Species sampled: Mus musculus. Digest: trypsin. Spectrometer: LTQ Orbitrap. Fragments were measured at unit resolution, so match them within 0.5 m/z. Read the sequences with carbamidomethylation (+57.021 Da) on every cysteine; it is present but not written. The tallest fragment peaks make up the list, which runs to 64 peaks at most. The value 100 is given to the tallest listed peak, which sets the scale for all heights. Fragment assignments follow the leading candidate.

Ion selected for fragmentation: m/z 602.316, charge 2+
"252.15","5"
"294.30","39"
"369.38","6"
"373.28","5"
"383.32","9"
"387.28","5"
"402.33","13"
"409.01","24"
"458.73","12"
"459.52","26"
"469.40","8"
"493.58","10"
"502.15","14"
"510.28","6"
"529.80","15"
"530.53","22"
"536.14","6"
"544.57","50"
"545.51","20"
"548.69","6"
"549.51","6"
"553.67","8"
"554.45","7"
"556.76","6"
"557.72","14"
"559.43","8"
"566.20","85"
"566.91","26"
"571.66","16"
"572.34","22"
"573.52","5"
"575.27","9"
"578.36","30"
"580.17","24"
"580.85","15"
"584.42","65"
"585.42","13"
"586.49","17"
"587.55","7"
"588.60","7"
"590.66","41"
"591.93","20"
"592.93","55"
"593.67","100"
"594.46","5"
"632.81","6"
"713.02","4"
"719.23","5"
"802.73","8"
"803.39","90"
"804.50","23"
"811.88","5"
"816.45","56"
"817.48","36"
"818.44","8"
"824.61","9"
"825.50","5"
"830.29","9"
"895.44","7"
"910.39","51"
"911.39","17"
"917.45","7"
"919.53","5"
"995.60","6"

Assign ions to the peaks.
294.30 -> y2 +IR[Label:13C(6)], 409.01 -> y3 +D, 803.39 -> y6 +PCH, 402.33 -> y6²⁺, 458.73 -> y7²⁺ +I, 910.39 -> b8, 383.32 -> b4-H2O, 373.28 -> a4, 593.67 -> p-H2O²⁺, 804.50 -> y6 13C, 911.39 -> b8 13C

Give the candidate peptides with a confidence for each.
LSSIPCHDIR[Label:13C(6)] (firm)